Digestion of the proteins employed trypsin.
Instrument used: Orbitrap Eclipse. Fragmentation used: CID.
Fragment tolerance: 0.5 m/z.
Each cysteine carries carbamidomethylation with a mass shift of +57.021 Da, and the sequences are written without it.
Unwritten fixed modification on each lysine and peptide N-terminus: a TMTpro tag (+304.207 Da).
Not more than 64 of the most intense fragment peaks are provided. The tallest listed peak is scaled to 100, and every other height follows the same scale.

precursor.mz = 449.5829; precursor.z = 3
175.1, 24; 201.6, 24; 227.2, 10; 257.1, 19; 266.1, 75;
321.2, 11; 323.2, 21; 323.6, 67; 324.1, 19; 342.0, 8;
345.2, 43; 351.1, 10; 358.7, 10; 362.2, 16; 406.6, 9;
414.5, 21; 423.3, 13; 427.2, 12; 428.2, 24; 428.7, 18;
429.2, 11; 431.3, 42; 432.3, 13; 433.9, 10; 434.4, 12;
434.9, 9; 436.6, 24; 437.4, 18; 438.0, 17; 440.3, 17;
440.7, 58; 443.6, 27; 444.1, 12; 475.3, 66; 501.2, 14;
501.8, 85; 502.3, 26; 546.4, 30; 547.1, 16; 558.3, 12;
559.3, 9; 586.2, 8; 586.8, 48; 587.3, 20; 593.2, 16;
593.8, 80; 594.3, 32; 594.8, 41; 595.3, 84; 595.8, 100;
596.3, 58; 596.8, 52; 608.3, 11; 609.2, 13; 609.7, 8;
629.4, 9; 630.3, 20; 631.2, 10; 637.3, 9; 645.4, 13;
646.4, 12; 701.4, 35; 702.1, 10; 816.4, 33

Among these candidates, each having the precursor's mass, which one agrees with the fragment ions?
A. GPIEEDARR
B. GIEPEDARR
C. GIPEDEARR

C

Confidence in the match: 0.99
What each peak is:
  266.1 y4^2
  323.6 y5^2
  475.3 b2
  586.8 b8^2
  701.4 b4
  816.4 b5
  436.6 y7^2
  175.1 y1
  362.2 b1
  351.1 b4^2